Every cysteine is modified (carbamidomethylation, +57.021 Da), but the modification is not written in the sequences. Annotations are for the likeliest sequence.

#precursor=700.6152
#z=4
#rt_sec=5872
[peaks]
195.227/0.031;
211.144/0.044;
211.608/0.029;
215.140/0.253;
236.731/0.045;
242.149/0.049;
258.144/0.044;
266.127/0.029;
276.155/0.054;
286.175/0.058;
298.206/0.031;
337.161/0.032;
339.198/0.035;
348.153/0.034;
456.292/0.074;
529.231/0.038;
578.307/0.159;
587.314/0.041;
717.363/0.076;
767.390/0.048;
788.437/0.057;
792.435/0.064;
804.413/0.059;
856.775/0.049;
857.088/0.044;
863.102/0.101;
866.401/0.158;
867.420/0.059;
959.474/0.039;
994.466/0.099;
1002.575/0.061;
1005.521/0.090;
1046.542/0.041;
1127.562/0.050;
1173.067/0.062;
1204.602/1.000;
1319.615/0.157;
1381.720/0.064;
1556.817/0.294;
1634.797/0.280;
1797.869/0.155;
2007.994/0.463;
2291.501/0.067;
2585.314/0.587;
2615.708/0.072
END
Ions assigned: [(276.155, "y2 +EK"), (866.401, "y7"), (994.466, "y8 +Q"), (1204.602, "y10 +PL"), (1319.615, "y11 +D"), (767.390, "y13^2 +TL"), (1634.797, "y14 +T"), (1797.869, "y15 +Y"), (2007.994, "y17 +PL"), (2585.314, "y23"), (215.140, "b2 +TL"), (286.175, "b3 +A"), (792.435, "b8"), (1002.575, "b10 +PL"), (258.144, "y2-H2O"), (339.198, "b4-H2O"), (211.144, "PL internal"), (242.149, "LQ internal"), (266.127, "HQ internal"), (337.161, "AHQ internal")]
Interpretation: TLAAVAHQPLYTTLDPLQSMSREEK, fairly confident, 90%
Modifications: none
Molecular formula: C122H199N33O40S
Matched intensity: 68%
Bond coverage: 11 of 24
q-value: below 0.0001
Stretches of unproven order: T1-L2, A4-Q8, P9-L10, T13-L14, P16-L17, S19-E23, E24-K25

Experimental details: In terms of species, the sample is from Salmonella enterica subsp. enterica serovar Typhimurium str. 14028S. Sample details: strain: 14028s (NCTC 12023); genotype: wild type; material: whole cell lysate; treatment: growth temperature 20 °C; medium: LB medium. The digestion used trypsin. Data acquired on Q Exactive.